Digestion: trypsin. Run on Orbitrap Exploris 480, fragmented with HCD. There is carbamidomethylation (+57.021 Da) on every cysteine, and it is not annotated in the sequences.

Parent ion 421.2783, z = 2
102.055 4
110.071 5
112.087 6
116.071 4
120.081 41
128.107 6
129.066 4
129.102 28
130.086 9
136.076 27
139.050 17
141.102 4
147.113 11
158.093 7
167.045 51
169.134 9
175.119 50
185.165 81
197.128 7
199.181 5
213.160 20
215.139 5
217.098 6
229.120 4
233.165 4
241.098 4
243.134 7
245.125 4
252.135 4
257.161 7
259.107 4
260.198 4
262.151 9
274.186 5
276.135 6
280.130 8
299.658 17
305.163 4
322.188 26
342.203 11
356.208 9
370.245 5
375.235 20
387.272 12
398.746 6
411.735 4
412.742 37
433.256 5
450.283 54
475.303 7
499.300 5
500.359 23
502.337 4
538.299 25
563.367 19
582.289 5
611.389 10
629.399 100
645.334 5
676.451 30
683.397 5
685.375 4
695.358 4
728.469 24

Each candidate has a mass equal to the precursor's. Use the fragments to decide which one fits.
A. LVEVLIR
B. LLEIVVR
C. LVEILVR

C (LVEILVR). Ion matches (b and y): 6 for A, 3 for B and 8 for C.

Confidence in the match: confident, 99%
Assigned peaks: 175.119 -> y1; 274.186 -> y2; 387.272 -> y3; 500.359 -> y4; 629.399 -> y5; 728.469 -> y6; 213.160 -> b2; 342.203 -> b3; 158.093 -> y1-NH3; 257.161 -> y2-NH3; 370.245 -> y3-NH3; 611.389 -> y5-H2O; 185.165 -> a2; 102.055 -> immonium E; 112.087 -> immonium R-NH3